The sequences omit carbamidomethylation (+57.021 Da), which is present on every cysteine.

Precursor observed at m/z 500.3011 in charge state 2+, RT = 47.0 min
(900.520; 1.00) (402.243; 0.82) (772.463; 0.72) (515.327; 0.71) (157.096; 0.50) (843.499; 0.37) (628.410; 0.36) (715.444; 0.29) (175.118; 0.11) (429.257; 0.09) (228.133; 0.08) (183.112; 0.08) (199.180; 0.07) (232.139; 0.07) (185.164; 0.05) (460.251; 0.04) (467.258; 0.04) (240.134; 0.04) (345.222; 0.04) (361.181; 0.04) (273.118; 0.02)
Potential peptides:
#1 VGAGSLLGLGR | secure, 99%
PTMs: none
Molecular formula: C43H78N14O13
Share of listed intensity explained: 92%
Backbone bonds with an ion: 10 of 10
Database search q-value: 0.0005
Ion assignments:
157.096,b2
175.118,y1
228.133,b3
232.139,y2
273.118,int GAGS
345.222,y3
402.243,y4
467.258,b6-H2O
515.327,y5
628.410,y6
715.444,y7
772.463,y8
843.499,y9
900.520,y10

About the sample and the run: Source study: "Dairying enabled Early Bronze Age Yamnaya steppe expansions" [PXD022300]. The sample: organism: Homo sapiens; material: dental calculus (ancient). The sample was digested using trypsin. Recorded on Q Exactive HF.